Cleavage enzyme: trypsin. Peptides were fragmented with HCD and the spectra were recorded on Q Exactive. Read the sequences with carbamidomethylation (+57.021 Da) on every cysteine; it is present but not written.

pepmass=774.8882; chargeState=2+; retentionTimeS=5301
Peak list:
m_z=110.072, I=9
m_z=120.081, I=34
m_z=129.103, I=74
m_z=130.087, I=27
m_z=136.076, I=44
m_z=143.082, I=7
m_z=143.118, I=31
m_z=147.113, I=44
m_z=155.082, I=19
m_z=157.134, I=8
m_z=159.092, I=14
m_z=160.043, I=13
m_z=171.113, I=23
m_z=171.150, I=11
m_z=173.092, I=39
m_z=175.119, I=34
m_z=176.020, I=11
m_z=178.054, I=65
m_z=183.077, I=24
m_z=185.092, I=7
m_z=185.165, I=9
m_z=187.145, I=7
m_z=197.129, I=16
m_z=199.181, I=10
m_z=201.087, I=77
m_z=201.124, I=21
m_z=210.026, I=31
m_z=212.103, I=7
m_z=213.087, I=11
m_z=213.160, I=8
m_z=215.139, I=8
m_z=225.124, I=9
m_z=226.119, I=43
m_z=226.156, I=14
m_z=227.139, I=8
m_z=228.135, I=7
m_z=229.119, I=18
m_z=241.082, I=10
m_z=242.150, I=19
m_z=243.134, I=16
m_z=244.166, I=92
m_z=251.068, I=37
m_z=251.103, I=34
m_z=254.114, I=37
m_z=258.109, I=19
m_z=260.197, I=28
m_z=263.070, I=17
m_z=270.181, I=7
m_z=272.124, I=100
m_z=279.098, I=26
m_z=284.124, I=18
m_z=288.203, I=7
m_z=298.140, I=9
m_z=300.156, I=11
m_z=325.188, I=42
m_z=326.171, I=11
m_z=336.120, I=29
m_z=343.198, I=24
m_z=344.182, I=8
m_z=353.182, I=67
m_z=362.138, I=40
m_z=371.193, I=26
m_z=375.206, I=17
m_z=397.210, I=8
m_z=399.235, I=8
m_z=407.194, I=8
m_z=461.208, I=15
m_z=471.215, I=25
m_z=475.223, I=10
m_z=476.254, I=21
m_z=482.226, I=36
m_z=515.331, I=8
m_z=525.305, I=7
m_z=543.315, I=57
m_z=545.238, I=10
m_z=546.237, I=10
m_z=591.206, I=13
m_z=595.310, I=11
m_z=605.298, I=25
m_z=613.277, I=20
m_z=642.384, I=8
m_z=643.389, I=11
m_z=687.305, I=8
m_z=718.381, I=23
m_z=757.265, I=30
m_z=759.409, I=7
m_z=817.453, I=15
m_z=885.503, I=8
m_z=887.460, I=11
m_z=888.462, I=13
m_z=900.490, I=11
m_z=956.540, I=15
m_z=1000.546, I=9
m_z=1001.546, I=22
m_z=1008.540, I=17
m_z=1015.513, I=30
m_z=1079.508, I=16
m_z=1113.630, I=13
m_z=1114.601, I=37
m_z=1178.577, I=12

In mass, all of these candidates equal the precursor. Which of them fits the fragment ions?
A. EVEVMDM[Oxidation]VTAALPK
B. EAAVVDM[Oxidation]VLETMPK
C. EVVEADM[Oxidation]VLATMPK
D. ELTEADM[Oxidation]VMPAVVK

EAAVVDM[Oxidation]VLETMPK, option B. The number of matched b and y ions is 3 for A, 12 for B, 5 for C and 3 for D.

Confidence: very high
Interpreted peaks: 272.124 b3 | 244.166 y2 | 201.087 b2 | 129.103 y1-H2O | 353.182 b4-H2O | 147.113 y1 | 362.138 int. VDM[Oxidation] | 173.092 a2 | 254.114 b3-H2O | 1015.513 y9-CH4SO | 130.087 y1-NH3 | 371.193 b4 | 605.298 y5 | 183.077 b2-H2O | 343.198 a4 | 718.381 y6 | 476.254 y4 | 242.150 int. AAV | 375.206 y3 | 1079.508 y9 | 461.208 int. VVDM[Oxidation] | 817.453 y7 | 226.156 y2-H2O | 1178.577 y10 | 326.171 int. LET-H2O | 900.490 y8-CH4SO | 475.223 int. DM[Oxidation]VL | 344.182 int. LET | 227.139 y2-NH3 | 270.181 int. AVV